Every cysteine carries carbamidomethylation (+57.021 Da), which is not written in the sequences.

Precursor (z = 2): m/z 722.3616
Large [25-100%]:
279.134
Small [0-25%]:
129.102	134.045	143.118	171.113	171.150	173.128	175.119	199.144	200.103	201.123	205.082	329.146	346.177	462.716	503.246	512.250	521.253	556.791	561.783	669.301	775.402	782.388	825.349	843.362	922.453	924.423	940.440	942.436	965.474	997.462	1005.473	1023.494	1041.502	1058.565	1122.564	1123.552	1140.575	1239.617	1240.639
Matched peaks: y1 (134.045), int(IG-CO) (143.118), int(IG) (171.113), a2 (171.150), int(TV-CO) (173.128), b2 (199.144), int(TV) (201.123), y2 (205.082), b3 (346.177), b10-H2O^2 (512.250), b10^2 (521.253), b11-H2O^2 (561.783), b6 (669.301), b7 (782.388), b9-H2O (922.453), b9 (940.440), b10-H2O (1023.494), b10 (1041.502), b11-H2O (1122.564), b11 (1140.575), b12 (1239.617)
Candidate: VVM[Oxidation]GEHIGTTVVAD
ID confidence: 90%
Not ruled out: VVMGEH[Oxidation]IGTTVVAD (prob. 5%)
Elemental formula: C61H102N16O22S
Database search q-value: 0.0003
Precursor neutral mass: 1442.709 Da
Order not shown by the fragments: G4-H6, G8-T9

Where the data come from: Proteins were digested with trypsin. Acquisition details: instrument Q Exactive HF, fragmentation HCD.